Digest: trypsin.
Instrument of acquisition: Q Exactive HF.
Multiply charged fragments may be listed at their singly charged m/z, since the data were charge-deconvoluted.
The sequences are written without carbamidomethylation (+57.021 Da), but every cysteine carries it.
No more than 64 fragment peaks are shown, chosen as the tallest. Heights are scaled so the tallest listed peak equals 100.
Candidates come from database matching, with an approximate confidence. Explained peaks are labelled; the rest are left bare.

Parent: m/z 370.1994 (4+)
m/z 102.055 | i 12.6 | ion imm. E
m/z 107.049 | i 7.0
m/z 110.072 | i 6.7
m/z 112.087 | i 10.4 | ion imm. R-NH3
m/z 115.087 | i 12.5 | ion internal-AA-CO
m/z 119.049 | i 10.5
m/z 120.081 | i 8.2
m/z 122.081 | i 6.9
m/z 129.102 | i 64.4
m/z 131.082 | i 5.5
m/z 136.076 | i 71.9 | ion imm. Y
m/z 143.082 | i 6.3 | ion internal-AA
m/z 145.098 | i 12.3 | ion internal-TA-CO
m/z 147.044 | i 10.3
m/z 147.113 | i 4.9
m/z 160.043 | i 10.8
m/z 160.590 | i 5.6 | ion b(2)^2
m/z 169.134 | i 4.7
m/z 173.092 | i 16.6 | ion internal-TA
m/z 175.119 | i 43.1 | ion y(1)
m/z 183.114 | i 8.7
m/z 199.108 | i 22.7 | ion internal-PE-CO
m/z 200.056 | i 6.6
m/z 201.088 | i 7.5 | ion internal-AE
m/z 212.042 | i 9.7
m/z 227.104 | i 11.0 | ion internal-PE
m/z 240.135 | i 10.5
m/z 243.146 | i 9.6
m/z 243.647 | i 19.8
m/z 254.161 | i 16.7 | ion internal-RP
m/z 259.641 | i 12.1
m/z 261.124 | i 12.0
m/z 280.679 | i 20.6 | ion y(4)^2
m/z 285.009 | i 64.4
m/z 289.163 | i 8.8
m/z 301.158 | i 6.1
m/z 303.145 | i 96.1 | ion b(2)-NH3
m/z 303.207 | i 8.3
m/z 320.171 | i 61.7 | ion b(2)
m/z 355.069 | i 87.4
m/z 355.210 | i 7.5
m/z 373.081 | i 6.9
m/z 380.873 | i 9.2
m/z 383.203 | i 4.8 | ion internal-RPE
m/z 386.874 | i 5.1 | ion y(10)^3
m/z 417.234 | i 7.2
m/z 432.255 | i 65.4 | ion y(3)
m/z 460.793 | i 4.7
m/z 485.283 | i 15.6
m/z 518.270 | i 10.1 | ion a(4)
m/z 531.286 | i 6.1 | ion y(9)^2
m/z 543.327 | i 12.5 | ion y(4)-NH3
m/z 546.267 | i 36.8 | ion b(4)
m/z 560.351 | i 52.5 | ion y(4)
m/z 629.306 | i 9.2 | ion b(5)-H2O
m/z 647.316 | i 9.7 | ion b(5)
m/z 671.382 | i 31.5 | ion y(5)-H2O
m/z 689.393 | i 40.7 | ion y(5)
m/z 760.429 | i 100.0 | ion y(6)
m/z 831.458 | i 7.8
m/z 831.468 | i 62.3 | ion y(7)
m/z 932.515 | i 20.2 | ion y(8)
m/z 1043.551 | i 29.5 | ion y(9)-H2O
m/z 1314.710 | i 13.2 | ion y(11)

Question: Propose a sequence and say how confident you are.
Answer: YRPETAAEKKER
P(correct): 0.99
Competing matches: -

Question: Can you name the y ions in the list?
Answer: y1, y3, y4, y5, y6, y7, y8, y9, y10 and y11.